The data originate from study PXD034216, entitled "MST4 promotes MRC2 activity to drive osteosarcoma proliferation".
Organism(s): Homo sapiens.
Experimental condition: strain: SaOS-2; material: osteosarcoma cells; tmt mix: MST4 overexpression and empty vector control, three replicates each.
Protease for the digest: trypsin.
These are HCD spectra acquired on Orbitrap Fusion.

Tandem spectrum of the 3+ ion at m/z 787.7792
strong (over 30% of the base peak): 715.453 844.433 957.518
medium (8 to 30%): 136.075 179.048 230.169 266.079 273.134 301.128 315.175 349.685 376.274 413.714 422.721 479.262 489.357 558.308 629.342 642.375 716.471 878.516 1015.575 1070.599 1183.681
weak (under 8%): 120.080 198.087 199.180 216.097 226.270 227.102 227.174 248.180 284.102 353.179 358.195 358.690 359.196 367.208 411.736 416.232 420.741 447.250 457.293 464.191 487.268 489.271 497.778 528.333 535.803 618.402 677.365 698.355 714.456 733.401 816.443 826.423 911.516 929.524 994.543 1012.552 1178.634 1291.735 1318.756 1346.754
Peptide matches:
1) [TMT6plex]-GEAAASQLILYHYPELK[TMT6plex]: 99%
Modified residues: a TMT 6/10/11-plex tag on the N-terminus and a TMT 6/10/11-plex tag on K17 | Molecular formula: C104[13C]8H175N23[15N]2O30 | Calculated monoisotopic mass: 2360.3146 Da | Mass error: +0.5 ppm | Matched intensity: 69% | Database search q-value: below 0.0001 | Protein: ATP synthase mitochondrial F1 complex assembly factor 1 (ATPAF1, Q5TC12) | Residues: 231-247 | Organism: Homo sapiens
Peak identities:
Imm-Y: 136.075
internal SQ-H2O: 198.087
internal LI-CO: 199.180
internal SQ: 216.097
internal PE: 227.102
internal LI: 227.174
intact tag: 230.169
internal YH-CO: 273.134
internal YH: 301.128
y1: 376.274
b2: 416.232
internal YHY: 464.191
b3: 487.268
y2: 489.357
b4: 558.308
y3: 618.402
b5: 629.342
b6-H2O: 698.355
y4: 715.453
b12-H2O++: 733.401
a7: 816.443
b7-H2O: 826.423
b7: 844.433
y5: 878.516
y14-NH3++: 929.524
b8: 957.518
y6: 1015.575
b9: 1070.599
y7: 1178.634
b10: 1183.681
y8: 1291.735
a11: 1318.756
b11: 1346.754